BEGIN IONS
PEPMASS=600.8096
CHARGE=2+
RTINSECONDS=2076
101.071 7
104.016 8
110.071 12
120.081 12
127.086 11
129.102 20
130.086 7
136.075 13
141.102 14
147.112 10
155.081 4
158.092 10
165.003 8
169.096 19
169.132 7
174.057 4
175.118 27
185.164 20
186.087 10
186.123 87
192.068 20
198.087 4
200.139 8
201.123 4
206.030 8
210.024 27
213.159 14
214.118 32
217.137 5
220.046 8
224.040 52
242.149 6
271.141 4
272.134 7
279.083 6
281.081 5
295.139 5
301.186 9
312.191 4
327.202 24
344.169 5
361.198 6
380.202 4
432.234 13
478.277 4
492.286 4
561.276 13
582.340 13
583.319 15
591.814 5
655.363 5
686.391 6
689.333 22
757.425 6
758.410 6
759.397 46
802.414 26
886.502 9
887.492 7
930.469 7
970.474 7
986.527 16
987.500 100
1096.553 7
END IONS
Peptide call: NVGQLQEAWR - high
Modifications: none; Error: -0.1 ppm; Bond coverage: 8 of 9; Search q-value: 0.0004
Assignments: {"y8": 987.500, "a2": 186.123, "b2": 214.118, "y1": 175.118, "y6": 802.414, "y5": 689.333, "y4": 561.276, "y3": 432.234, "y1-NH3": 158.092, "immonium Q": 101.071, "y7": 930.469, "y8-NH3": 970.474, "y2": 361.198, "y2-NH3": 344.169, "b3": 271.141}

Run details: Proteins were proteolysed with trypsin. Tandem mass spectra were obtained on Q Exactive HF.